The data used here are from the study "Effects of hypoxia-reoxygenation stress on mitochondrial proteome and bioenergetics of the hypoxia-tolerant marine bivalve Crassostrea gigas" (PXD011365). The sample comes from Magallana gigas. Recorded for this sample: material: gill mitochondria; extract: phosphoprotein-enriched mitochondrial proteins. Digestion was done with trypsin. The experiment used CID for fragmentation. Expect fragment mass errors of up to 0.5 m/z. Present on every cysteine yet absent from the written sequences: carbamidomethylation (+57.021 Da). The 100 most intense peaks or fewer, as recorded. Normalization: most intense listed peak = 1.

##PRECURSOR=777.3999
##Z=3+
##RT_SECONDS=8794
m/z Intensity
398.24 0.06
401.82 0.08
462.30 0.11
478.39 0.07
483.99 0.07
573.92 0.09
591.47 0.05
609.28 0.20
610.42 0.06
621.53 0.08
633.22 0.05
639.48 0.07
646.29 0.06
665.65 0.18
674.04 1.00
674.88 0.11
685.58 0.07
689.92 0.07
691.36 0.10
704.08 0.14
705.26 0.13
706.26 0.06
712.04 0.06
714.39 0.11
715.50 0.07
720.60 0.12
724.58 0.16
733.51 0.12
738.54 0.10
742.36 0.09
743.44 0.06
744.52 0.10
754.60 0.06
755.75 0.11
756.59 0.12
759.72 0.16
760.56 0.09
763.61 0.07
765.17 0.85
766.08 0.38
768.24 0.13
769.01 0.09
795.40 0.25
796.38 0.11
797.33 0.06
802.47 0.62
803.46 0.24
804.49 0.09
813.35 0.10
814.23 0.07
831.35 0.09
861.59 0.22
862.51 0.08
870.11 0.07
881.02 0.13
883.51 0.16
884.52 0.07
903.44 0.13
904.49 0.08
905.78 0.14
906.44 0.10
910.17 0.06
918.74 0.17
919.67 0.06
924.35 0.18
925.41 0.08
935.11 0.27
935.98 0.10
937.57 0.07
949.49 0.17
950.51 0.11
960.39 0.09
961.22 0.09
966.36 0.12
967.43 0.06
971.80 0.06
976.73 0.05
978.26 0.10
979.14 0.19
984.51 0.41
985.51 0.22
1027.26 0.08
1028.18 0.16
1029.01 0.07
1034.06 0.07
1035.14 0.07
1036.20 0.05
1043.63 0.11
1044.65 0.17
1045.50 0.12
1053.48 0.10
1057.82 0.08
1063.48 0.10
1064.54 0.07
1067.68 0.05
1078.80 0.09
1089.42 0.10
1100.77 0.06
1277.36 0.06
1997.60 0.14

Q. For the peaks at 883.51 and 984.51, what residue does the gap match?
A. The interval measures 101.00 and matches threonine (T), residue mass 101.05.

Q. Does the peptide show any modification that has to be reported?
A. No, nothing to report.

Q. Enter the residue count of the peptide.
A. Residue count: 21.

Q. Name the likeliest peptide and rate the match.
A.
1. QPIGVSGMITPWNFPNAMITR, 99%

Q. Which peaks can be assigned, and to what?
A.
591.47,y5
802.47,y7
401.82,y7++
949.49,y8
1063.48,y9
674.04,y11++
724.58,y12++
918.74,y16++
1053.48,y19++
639.48,b7
883.51,b9
984.51,b10
691.36,b13++
765.17,b14++
813.35,b15++
906.44,b17++
971.80,b18++
1028.18,b19++
1078.80,b20++
478.39,b5-NH3
483.99,b10-H2O++
861.59,b16-H2O++
742.36,a8
803.46,y7 13C
884.52,b9 13C
950.51,y8 13C
985.51,b10 13C

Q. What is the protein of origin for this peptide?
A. Succinate-semialdehyde dehydrogenase, mitochondrial (CGI_10008392, K1PV02), residues 179 to 199; the same sequence is also encoded elsewhere (other genes: 3).

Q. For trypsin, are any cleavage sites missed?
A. Missed cleavages: none.

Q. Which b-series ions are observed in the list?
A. b7, b9, b10, b13, b14, b15, b17, b18, b19 and b20.